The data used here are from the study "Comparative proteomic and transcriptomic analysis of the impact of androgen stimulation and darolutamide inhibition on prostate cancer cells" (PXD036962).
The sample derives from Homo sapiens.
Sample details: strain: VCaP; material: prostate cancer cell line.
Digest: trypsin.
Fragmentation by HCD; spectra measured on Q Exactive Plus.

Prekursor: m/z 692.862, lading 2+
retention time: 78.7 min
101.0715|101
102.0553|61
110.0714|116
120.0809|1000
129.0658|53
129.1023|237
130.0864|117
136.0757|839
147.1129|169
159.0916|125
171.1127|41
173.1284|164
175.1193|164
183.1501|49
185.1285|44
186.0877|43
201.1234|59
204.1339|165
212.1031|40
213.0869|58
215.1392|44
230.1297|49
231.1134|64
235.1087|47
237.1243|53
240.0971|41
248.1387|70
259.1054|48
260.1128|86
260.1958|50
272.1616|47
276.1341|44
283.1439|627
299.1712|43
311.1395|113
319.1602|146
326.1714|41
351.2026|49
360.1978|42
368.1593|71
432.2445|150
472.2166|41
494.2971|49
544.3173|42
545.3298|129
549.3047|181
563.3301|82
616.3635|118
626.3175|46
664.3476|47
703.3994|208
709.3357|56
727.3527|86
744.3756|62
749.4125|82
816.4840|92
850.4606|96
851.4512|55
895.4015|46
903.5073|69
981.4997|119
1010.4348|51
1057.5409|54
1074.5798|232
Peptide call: FYGNSLSALLDGK (confidence 99%)
Molecular formula: C63H97N15O20
Intensity explained: 64%
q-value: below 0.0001
Species: Homo sapiens
Observed mass: 1383.709 Da
Residues whose order the peaks leave open: F1-Y2
Annotation: Imm-F 120.0809 | y1-18 129.1023 | y1-17 130.0864 | Imm-Y 136.0757 | y1 147.1129 | internal SL-28 173.1284 | internal AL 185.1285 | internal SL 201.1234 | y2 204.1339 | internal GNS 259.1054 | internal LSA 272.1616 | a2 283.1439 | b2 311.1395 | y3 319.1602 | b3 368.1593 | y4 432.2445 | y5 545.3298 | y6 616.3635 | y7 703.3994 | y8 816.4840 | y9 903.5073 | y11-17 1057.5409 | y11 1074.5798
Likely also present: SSTQMTWGALFR, charge 2, m/z 692.84; its peaks: y1 175.1193 | y5 563.3301 | y6 749.4125 | y7 850.4606 | y8 981.4997